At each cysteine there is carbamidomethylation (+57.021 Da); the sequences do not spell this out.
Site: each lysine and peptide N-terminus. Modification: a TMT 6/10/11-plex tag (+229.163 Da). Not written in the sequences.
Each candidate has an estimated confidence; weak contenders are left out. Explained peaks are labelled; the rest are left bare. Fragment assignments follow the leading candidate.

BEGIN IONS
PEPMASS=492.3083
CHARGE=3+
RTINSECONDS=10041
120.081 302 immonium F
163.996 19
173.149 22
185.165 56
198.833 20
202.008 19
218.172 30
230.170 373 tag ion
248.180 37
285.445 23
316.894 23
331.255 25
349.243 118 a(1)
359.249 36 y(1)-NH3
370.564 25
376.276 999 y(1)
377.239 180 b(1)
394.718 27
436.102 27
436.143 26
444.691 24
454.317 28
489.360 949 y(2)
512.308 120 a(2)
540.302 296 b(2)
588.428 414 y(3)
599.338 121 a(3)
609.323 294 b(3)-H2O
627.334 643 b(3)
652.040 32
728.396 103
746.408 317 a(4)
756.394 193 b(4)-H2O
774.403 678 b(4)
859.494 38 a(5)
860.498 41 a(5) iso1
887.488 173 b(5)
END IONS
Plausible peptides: {"FYSFLVLK": "high"}
Formula: C69[13C]8H117N11[15N]2O15; Precursor error: +2.0 ppm; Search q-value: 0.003; Observed mass: 1473.903 Da; Residues the ladder does not order: none

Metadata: The sample analysed here came from Homo sapiens. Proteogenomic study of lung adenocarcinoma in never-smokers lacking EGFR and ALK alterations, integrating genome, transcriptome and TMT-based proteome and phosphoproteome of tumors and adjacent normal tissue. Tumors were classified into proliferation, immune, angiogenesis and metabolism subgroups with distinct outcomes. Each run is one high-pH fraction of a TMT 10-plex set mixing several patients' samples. Sample details: material: lung tissue; clinical group: never-smoker lung adenocarcinoma without EGFR or ALK alteration; extract: tryptic peptides, high-pH reversed-phase fraction, global proteome; fraction: 12. Peptides were produced with trypsin as the protease. Instrument used: Q Exactive. Fragmentation used: HCD.